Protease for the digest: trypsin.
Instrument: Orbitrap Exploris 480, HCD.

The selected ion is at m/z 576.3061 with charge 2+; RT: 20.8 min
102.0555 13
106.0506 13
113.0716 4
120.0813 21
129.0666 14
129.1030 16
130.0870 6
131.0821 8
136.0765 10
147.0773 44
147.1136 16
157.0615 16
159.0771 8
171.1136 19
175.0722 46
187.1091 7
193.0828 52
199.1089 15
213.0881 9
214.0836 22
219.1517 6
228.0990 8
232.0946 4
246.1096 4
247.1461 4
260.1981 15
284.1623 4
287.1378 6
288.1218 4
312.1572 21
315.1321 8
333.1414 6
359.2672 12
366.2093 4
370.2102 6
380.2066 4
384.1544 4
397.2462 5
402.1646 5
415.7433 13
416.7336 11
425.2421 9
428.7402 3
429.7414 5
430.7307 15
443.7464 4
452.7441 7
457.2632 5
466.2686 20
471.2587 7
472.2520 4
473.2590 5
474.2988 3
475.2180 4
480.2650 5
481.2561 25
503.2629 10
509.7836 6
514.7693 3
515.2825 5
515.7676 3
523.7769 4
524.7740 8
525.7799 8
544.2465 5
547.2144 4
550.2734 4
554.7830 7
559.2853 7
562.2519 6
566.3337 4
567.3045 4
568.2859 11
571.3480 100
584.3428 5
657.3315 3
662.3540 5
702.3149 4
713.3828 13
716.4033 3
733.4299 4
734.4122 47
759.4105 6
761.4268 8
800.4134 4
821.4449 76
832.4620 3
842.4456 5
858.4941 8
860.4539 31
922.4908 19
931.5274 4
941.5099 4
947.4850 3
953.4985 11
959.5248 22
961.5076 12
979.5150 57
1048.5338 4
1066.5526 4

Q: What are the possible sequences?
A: TPSGKIEFVSS
Probability: 0.99

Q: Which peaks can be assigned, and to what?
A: 102.0555: imm(E) | 106.0506: y1 | 120.0813: imm(F) | 171.1136: a2 | 175.0722: y2-H2O | 193.0828: y2 | 199.1089: b2 | 284.1623: b6-NH3++ | 370.2102: int(PSGK) | 430.7307: b8++ | 471.2587: b5 | 480.2650: b9++ | 523.7769: b10++ | 525.7799: y10++ | 566.3337: b6-H2O | 584.3428: b6 | 713.3828: b7 | 832.4620: a8 | 842.4456: b8-H2O | 860.4539: b8 | 931.5274: a9 | 941.5099: b9-H2O | 953.4985: y9 | 959.5248: b9

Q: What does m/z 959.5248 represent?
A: The m/z 959.5248 peak is b9, meaning the first 9 residues (TPSGKIEFV), charge 1+.

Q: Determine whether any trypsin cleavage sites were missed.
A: Yes: after K5 (1 in all).